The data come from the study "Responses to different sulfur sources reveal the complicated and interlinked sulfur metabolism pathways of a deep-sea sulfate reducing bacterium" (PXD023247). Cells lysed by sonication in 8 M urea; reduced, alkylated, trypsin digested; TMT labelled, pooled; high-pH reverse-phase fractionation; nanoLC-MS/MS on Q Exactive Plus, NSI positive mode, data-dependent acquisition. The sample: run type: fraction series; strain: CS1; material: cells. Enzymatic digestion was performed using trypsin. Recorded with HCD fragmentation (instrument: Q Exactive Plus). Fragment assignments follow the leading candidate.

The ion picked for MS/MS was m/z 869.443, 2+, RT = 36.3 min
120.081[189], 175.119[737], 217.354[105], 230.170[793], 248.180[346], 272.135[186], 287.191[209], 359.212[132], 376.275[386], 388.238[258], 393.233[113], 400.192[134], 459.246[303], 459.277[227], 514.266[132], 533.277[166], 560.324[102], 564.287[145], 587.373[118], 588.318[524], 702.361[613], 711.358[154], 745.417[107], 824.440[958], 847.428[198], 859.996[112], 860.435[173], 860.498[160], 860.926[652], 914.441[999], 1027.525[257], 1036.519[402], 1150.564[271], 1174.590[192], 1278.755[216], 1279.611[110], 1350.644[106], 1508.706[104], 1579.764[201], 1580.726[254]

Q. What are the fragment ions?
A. y1 (175.119), y4 (564.287), y5 (711.358), y6 (824.440), y8 (1036.519), y9 (1150.564), y10 (1279.611), y11 (1350.644), b1 (287.191), b2 (388.238), b3 (459.277), b4 (588.318), b5 (702.361), b7 (914.441), b8 (1027.525), b9 (1174.590), y2-NH3 (272.135), y3-NH3 (400.192), a4 (560.324), precursor-H2O++ (860.435), precursor-NH3++ (860.926), Imm-F (120.081), tag ion (230.170)

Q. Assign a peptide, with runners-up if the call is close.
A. (+229.16)-GTAQ(+0.98)NPDIFFQNR
Posterior probability: 99%